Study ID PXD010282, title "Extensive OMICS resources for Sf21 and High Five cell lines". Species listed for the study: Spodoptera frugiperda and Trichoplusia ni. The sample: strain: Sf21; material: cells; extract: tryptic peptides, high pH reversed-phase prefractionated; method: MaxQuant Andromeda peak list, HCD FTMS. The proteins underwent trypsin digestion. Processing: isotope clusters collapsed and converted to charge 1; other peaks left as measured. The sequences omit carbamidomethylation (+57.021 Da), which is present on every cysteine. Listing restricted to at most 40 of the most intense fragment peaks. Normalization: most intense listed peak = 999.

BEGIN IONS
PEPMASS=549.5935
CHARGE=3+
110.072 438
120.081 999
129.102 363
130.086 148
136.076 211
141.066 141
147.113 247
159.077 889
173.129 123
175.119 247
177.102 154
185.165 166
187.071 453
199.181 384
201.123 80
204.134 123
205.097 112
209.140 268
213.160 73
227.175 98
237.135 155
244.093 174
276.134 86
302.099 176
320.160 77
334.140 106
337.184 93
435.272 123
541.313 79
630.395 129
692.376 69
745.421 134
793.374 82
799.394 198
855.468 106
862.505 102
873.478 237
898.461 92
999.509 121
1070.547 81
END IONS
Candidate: DADAGFATVEESHIGK
Estimated probability: 99%
Close rivals: none found
Modifications: none; Chemical formula: C70H107N19O27; Error: +0.2 ppm; Matched intensity: 64%; Backbone bonds with an ion: 9 of 15; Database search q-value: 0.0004; Precursor neutral mass: 1645.759 Da
Fragment assignments: {"imm(F)": 120.081, "a_2": 159.077, "b_2": 187.071, "imm(H)": 110.072, "y_1-18": 129.102, "y_1": 147.113, "y_7": 799.394, "b_3": 302.099, "internal DAG": 244.093, "internal GF-28": 177.102, "y_1-17": 130.086, "y_2": 204.134, "internal TV-28": 173.129, "y_9": 999.509, "internal GF": 205.097, "y_8": 898.461, "internal AGF": 276.134, "y_10": 1070.547, "internal TV": 201.123, "y_5": 541.313, "internal FAT": 320.160}